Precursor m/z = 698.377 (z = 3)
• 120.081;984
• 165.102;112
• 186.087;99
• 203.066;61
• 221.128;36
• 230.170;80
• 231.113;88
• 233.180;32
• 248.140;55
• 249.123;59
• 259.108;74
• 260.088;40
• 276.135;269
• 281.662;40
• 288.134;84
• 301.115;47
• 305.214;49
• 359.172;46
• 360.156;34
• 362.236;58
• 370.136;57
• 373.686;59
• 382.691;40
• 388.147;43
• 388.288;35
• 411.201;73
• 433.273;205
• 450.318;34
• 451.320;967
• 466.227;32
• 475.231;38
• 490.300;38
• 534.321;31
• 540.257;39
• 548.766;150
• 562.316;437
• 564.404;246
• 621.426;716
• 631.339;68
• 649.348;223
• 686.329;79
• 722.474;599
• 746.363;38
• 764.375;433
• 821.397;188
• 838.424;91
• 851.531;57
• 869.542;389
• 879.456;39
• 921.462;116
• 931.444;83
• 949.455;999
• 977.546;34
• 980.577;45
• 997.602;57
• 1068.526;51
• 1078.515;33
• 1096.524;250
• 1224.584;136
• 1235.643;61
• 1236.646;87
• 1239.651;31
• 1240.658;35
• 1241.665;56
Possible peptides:
* [+304.2071]-GAESDGQFQFTGIK[+304.2071]: near certain, 99%
Molecular formula: C81[13C]14H147N19[15N]4O29
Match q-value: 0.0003
Protein match: ATP synthase F(0) complex subunit k, mitochondrial (Atp5mk, Q78IK2)
Location: 3-16
Taxon: Mus musculus
Observed mass: 2092.109 Da
Cleavage: one end was not made by the enzyme
Identified fragments: Imm-F = 120.08, internal-GQ = 186.09, internal-SD = 203.07, internal-FT-CO = 221.13, internal-FT-H2O = 231.11, internal-QF-CO = 248.14, internal-FT = 249.12, internal-SDG = 260.09, internal-QF = 276.14, internal-DGQ = 301.12, intact tag = 305.21, b1 = 362.24, internal-SDGQ = 388.15, b2 = 433.27, y1 = 451.32, y6-H2O 2+ = 490.30, a3 = 534.32, b3 = 562.32, y2 = 564.40, y3 = 621.43, b4-H2O = 631.34, b4 = 649.35, y4 = 722.47, b5-H2O = 746.36, b5 = 764.38, b6 = 821.40, y5-H2O = 851.53, y5 = 869.54, a7 = 921.46, b7-H2O = 931.44, b7 = 949.46, y6-NH3 = 980.58, y6 = 997.60, a8 = 1068.53, b8-H2O = 1078.52, b8 = 1096.52, b9 = 1224.58

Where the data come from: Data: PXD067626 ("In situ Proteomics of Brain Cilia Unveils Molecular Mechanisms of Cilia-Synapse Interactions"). The sample was sourced from Mus musculus. Proteins were digested with trypsin. Fragment ions were generated by HCD.